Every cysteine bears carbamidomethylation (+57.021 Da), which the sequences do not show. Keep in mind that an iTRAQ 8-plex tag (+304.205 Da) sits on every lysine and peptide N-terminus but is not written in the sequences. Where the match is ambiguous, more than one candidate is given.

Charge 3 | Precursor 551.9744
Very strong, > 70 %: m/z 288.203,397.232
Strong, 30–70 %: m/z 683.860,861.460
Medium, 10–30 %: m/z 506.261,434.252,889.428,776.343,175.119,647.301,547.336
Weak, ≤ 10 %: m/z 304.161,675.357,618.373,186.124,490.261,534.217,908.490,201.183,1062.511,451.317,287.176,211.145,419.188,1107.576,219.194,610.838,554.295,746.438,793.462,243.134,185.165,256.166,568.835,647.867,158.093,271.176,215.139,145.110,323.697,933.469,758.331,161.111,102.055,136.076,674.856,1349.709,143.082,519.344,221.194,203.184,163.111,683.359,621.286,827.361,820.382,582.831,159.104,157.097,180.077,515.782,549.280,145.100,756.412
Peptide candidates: no reliable match
Neutral mass: 1652.901 Da

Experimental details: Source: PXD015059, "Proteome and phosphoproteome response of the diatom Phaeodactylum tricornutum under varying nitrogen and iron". Material from Phaeodactylum tricornutum was analysed. Experimental condition: material: cells; fraction: fraction 4. Measured on LTQ Orbitrap Velos.